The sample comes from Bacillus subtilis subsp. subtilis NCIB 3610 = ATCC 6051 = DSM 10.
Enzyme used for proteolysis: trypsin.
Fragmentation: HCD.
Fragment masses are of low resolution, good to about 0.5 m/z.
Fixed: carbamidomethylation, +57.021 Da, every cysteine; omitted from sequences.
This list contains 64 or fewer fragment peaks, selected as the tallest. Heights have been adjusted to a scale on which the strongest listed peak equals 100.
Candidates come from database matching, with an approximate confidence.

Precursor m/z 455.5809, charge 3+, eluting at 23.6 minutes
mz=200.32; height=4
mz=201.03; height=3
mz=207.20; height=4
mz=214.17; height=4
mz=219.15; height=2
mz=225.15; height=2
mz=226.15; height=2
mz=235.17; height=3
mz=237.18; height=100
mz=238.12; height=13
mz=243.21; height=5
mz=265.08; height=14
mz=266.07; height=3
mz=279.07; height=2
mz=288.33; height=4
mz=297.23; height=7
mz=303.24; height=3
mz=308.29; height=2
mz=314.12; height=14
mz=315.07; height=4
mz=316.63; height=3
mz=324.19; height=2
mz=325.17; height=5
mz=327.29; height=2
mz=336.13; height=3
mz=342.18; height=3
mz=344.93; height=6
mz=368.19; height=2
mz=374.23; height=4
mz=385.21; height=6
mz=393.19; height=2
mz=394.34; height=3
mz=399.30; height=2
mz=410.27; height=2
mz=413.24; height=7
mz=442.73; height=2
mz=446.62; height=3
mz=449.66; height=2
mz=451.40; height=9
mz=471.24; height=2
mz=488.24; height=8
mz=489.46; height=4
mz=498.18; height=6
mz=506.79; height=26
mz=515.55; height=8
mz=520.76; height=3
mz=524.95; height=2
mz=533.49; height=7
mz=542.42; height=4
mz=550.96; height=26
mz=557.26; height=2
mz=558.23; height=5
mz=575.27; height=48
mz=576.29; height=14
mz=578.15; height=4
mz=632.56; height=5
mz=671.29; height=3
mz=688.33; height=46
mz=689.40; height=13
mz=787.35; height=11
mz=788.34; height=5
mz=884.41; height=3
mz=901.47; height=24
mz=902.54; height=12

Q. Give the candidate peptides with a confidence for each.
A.
* TYAQNVISNAKR [99%]

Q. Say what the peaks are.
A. y2 303.24 | y3 374.23 | y4 488.24 | y5 575.27 | y6 688.33 | y7 787.35 | y7++ 394.34 | y8 901.47 | y8++ 451.40 | y10++ 550.96 | b2 265.08 | b3 336.13 | b5 578.15 | y4-NH3 471.24 | y5-H2O 557.26 | y5-NH3 558.23 | a2 237.18 | y5 M+1 576.29 | y6 M+1 689.40 | y7 M+1 788.34 | y8 M+1 902.54

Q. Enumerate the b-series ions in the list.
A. b2, b3 and b5.

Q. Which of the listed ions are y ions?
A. y2, y3, y4, y5, y6, y7, y8 and y10.

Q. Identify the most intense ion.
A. The peak at m/z 237.18 comes from a2, that is, the first 2 residues (TY), charge 1+, minus CO.